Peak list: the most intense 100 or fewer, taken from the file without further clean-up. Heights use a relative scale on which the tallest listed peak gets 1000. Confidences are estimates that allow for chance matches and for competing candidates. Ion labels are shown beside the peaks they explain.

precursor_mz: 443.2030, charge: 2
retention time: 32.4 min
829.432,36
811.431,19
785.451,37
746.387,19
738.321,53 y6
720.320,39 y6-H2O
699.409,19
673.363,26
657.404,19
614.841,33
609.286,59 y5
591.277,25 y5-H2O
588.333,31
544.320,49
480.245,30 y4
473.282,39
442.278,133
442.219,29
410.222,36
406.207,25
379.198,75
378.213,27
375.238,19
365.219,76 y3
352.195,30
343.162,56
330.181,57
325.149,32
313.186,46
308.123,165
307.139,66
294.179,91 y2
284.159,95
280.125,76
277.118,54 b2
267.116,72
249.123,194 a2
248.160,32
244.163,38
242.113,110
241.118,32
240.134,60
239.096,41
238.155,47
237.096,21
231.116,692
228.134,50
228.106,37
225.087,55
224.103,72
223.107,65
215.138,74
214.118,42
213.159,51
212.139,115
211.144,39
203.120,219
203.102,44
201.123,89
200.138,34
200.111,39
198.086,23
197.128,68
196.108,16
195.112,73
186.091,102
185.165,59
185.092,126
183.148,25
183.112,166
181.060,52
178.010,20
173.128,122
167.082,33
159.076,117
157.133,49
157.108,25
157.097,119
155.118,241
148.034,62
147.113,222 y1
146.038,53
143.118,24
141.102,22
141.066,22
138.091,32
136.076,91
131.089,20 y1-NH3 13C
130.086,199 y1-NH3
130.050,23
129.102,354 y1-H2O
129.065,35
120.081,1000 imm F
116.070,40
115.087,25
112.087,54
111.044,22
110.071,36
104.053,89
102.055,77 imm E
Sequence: FEEDAFK
Chance of being right: 0.99
PTMs: none
Elemental formula: C41H56N8O14
Precursor mass error: -0.2 ppm
Share of listed intensity explained: 31%
Bond coverage: 6 of 6
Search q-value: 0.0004
From protein: Serine--tRNA ligase (serS, A0A0B6AWZ1)
Location: 214-220
Measured neutral mass: 884.391 Da
Order not shown by the fragments: none

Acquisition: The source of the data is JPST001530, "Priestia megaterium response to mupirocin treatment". This one is from Priestia megaterium NBRC 15308 = ATCC 14581. Recorded for this sample: strain: NBRC 15308 (ATCC 14581). Digestion protease: trypsin. The instrument used was Q Exactive.